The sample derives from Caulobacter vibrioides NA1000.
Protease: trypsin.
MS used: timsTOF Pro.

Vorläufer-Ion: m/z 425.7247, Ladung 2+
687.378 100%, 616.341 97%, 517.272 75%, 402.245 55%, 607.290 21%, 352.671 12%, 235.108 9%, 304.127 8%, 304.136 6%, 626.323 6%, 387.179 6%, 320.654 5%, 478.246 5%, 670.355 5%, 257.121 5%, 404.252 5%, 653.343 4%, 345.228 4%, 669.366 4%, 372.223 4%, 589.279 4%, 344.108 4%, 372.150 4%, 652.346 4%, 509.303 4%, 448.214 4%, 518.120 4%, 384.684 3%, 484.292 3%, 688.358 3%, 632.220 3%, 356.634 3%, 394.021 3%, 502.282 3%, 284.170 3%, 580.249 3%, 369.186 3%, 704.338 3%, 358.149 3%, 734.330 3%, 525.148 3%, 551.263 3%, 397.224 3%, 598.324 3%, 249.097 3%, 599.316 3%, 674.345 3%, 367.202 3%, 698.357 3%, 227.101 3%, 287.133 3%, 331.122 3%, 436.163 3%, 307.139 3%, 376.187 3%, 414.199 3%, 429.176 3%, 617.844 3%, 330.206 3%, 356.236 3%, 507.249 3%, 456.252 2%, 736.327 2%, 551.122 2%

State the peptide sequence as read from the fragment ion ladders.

A precursor at m/z 425.7247 with charge 2+ means a neutral mass of 849.435 Da.

For the y series, read from the C-terminus and start from water plus a proton (19.018):
y? 345.228: +326.210 = a stretch of undetermined residues
y? 402.245: +57.017 = G
y? 517.272: +115.027 = D
y? 616.341: +99.069 = V
y? 687.378: +71.037 = A
Delta (MH+ - last y): 163.06 = Y

That gives YAVDG[gap 326.210]; these steps do not settle the rest.

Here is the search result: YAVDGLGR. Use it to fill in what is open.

326.210 Da is LGR, whose residues add up to 326.207.
Calculated mass 849.434 Da; observed 849.435 Da.

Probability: 0.99
Peaks accounted for: 345.228 is y3 | 402.245 is y4 | 517.272 is y5 | 616.341 is y6 | 687.378 is y7 | 235.108 is b2 | 599.316 is y6-17 | 669.366 is y7-18 | 670.355 is y7-17